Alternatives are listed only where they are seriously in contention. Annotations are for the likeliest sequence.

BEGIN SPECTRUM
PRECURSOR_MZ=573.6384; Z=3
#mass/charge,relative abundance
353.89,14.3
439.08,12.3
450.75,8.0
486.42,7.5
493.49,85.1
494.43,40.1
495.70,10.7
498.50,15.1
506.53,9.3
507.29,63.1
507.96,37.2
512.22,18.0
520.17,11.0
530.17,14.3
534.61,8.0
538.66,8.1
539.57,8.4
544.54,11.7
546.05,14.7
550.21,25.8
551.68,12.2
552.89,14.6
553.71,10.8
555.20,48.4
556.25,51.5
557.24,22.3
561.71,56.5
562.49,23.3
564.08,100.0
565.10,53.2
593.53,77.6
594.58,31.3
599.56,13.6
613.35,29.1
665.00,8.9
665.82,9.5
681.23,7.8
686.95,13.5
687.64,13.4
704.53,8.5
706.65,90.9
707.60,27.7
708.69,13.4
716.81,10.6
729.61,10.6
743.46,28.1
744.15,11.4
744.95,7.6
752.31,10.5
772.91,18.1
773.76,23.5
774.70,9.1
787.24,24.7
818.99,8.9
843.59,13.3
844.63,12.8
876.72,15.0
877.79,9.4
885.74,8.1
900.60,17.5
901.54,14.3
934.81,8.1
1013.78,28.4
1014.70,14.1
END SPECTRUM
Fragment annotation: y4 = 494.43; y5 +V = 593.53; y6 +L = 706.65; y8 +GI = 876.72; y8^2 = 439.08; y13^2 = 729.61; b8 = 843.59; b9 +G = 900.60; b9^2 = 450.75; b10^2 +I = 507.29; b11^2 +L = 564.08; b13^2 +VF = 686.95; b14^2 +L = 743.46; b15^2 +S = 787.24; b10-H2O^2 = 498.50; a5 = 486.42; y5 M+1 = 594.58; y6 M+1 = 707.60; y8 M+1 = 877.79
Sequence: SSSDHSLEGILVFLSK
Estimated confidence: 0.99
Modified residues: none; Elemental formula: C76H123N19O26; Share of listed intensity explained: 41%; Bonds covered: 9 of 15; Source protein: Zeta toxin domain-containing protein (SELMODRAFT_104629, D8RXY9); Residues: 70-85; Taxon: Selaginella moellendorffii; Order not shown by the fragments: D4-E8

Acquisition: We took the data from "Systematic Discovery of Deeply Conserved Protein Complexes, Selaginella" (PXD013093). organism=Selaginella moellendorffii. Sample conditions: run type: fraction series; material: green tissue; extract: native protein extract, size exclusion chromatography; fraction: SEC fraction 04. Digestion protease: trypsin. Instrument for these spectra: Orbitrap Fusion Lumos. Fragment tolerance: 0.5 m/z.